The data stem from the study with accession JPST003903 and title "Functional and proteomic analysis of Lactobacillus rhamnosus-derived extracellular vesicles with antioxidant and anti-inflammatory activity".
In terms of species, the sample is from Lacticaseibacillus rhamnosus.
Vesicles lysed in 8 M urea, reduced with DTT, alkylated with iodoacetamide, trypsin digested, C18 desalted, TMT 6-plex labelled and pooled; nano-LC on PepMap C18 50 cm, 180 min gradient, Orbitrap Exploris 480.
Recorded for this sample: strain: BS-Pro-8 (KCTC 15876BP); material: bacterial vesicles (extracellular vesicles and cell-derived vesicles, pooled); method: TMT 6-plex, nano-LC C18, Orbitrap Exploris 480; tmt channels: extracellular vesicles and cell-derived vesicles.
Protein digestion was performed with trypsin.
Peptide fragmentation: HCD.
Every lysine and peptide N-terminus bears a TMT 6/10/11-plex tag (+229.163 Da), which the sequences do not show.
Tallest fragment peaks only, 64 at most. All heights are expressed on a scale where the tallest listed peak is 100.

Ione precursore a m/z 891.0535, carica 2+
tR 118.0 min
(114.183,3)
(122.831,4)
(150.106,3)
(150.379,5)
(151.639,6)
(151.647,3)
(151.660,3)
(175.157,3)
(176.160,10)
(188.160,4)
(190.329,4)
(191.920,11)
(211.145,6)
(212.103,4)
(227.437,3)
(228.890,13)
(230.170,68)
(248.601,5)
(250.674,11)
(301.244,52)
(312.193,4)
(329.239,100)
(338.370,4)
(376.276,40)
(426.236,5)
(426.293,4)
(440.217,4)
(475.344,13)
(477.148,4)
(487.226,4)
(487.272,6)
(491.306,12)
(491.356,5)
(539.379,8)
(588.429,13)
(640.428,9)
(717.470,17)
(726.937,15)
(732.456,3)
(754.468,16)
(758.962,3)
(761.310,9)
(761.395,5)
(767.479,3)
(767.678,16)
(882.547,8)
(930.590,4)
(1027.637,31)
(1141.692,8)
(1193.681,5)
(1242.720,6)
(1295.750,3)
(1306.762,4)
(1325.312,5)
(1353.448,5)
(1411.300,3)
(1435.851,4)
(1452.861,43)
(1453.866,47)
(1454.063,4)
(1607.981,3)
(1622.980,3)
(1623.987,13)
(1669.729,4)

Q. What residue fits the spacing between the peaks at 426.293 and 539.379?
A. gap=113.086; residue=leucine or isoleucine (L/I); residue mass=113.084

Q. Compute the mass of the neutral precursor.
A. Subtract 1.00728 from the m/z and multiply the result by 2: 1780.092 Da.

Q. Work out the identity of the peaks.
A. 376.276 is y1 | 475.344 is y2 | 588.429 is y3 | 717.470 is y4 | 930.590 is y6 | 1027.637 is y7 | 1141.692 is y8 | 1242.720 is y9 | 1452.861 is y11 | 726.937 is y11^2 | 329.239 is b1 | 426.293 is b2 | 539.379 is b3 | 640.428 is b4 | 754.468 is b5 | 1193.681 is b9 | 1306.762 is b10 | 1435.851 is y11-NH3 | 301.244 is a1 | 882.547 is p-NH3^2 | 211.145 is internal PL | 212.103 is internal NP | 312.193 is internal PLT | 426.236 is internal PLTN | 440.217 is internal PNVE | 230.170 is whole tag | 1453.866 is y11 M+1

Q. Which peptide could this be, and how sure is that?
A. VPLTNPNVELVK - 0.99